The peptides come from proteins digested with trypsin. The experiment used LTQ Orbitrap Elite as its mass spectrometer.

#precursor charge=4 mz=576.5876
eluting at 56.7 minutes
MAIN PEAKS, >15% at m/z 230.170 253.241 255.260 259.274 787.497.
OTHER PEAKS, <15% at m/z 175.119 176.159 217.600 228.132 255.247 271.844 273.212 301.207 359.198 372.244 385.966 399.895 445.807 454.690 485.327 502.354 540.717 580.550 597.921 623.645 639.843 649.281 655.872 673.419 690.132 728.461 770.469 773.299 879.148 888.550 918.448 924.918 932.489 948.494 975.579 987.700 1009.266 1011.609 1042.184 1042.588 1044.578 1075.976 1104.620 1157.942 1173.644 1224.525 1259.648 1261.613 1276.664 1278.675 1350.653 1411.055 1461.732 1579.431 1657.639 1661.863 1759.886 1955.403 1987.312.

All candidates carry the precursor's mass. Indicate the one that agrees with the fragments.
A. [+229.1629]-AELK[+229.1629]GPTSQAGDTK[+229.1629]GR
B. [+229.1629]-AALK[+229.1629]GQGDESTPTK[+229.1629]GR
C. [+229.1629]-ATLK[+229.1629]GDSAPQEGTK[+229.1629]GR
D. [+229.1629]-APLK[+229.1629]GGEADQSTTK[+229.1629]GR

B; [+229.1629]-AALK[+229.1629]GQGDESTPTK[+229.1629]GR. The number of matched b and y ions is 2 for A, 10 for B, 2 for C and 2 for D.

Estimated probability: 0.99
Assignments: 230.170 is tag ion; 787.497 is y5+; 770.469 is y5-NH3+; 301.207 is b1+; 1461.732 is y12+; 485.327 is b3+; 372.244 is b2+; 975.579 is y7+; 175.119 is y1+; 673.419 is y4-NH3+; 1259.648 is y10-NH3+; 273.212 is a1+; 1276.664 is y10+; 1104.620 is y8+; 655.872 is b9-H2O++; 888.550 is y6+